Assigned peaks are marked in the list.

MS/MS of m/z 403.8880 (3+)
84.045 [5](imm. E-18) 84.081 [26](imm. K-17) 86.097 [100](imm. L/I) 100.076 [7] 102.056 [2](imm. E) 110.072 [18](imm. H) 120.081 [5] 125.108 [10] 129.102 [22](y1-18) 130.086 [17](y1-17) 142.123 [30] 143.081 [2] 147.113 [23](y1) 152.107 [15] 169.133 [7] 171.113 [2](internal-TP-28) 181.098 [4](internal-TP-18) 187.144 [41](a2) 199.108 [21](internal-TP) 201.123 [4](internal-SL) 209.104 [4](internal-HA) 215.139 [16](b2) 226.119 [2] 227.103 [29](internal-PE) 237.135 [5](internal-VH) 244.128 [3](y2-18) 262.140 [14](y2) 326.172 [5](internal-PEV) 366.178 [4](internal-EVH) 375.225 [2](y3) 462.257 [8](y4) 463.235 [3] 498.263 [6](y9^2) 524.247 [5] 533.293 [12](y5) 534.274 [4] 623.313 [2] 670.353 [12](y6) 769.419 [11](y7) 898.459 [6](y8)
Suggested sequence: LTPEVHASLDK, 0.99
Modifications: none; Chemical formula: C53H88N14O18; Bond coverage: 9 of 10; Precursor neutral mass: 1208.642 Da; Termini: one end was not made by the enzyme; Order not fixed by the main ion series: L1-T2

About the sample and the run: The biological source of the sample is Taeniopygia guttata. Conditions of this sample: run type: fraction series; extract: RIPA buffer protein extract, SDS-PAGE in-gel tryptic digest. The protease here was trypsin. MS/MS on Q Exactive, fragmentation by HCD.